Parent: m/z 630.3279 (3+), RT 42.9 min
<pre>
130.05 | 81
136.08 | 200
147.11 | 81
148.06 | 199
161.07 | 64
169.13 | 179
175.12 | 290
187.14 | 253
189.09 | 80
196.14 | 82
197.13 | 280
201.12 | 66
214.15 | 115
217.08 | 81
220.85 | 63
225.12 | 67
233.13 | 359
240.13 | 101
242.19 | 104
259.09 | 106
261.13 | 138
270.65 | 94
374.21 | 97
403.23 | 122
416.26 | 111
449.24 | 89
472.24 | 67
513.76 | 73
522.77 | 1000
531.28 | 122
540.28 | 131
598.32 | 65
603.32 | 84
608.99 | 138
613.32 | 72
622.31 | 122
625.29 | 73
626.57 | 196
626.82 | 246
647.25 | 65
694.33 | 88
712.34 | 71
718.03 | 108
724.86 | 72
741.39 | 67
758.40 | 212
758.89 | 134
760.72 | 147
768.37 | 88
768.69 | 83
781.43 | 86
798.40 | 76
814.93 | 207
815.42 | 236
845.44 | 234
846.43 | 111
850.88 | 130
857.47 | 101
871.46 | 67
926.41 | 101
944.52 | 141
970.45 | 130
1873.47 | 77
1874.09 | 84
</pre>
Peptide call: M(ox)ILKIDDIRKPGESEE
Assignment confidence: 90%
Mods: oxidation on M1
Formula: C80H137N21O29S
Monoisotopic mass: 1887.9612 Da
Precursor mass error: +0.4 ppm
Share of listed intensity explained: 35%
Backbone bonds with an ion: 6 of 15
Order not shown by the fragments: M1-I2, I5-D7, I8-K10, P11-E15
Annotated peaks: 148.06 y1; 647.25 y6; 522.77 y9++; 694.33 y12++; 814.93 y14++; 261.13 b2; 374.21 b3; 845.44 b7; 871.46 b15++; 130.05 y1-H2O; 259.09 y2-H2O; 513.76 y9-H2O++; 197.13 b2-CH4SO; 233.13 a2; 472.24 int. KIDD

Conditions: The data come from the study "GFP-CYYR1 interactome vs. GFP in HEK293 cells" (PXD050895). The specimen is from Homo sapiens. The sample: strain: HEK293; material: cell lysate; extract: GFP-Trap affinity pull-down. For digestion, trypsin was used. The instrument was Q Exactive HF-X, and the fragmentation method was HCD.